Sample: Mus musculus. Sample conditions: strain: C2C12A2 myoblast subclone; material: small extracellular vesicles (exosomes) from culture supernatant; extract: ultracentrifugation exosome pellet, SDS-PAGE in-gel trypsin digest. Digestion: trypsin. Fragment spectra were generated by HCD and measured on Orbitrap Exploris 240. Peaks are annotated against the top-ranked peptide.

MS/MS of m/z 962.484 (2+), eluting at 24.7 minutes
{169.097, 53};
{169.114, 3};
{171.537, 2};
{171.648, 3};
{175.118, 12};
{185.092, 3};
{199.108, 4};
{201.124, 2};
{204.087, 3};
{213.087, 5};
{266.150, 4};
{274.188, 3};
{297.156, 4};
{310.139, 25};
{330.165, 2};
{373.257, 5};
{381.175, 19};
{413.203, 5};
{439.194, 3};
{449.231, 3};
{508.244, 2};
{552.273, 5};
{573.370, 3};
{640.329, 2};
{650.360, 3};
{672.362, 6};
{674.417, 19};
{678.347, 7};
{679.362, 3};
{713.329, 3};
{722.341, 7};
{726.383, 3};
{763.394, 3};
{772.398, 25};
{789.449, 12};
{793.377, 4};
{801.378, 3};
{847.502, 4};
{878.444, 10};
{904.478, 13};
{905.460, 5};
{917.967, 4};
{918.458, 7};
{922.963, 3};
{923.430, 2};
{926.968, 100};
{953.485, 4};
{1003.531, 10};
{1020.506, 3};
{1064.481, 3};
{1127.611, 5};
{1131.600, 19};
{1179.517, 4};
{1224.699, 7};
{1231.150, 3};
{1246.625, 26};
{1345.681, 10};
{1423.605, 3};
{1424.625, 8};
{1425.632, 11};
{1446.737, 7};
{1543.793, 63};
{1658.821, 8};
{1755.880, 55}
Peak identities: y1 +R 175.12; y2 +V 274.19; y3 +V 373.26; y5 +SI 573.37; y6 +T 674.42; y7 +D 789.45; y8 +D 904.48; y9 +V 1003.53; y10 +Q 1131.60; y11 +D 1246.63; y12 +V 1345.68; y13 +T 1446.74; y14 +P 1543.79; y14(2+) 772.40; y15 +D 1658.82; y16 +P 1755.88; y16(2+) 878.44; y17(2+) +P 926.97; b2 +AP 169.10; b3 +P 266.15; b4 +D 381.18; b7 +PTV 678.35; b8 +D 793.38; b10 +QV 1020.51; y14-18(2+) 763.39; y17-18(2+) 917.97; y17-17(2+) 918.46; precursor-18(2+) 953.49; internal PD-28 185.09; internal PT 199.11; internal TV 201.12; internal PD 213.09; internal PPD 310.14; internal DPTV 413.20; internal PTVDQV 640.33
First choice: APPDPTVDQVDDTSIVVR (prob. 99%)
Calculated monoisotopic mass: 1922.9585 Da | Explained intensity: 83% | Bonds covered: 16 of 17 | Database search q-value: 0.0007 | Organism: Mus musculus | Precursor neutral mass: 1922.953 Da | Cleavage: one end was not made by the enzyme | Order not shown by the fragments: S14-I15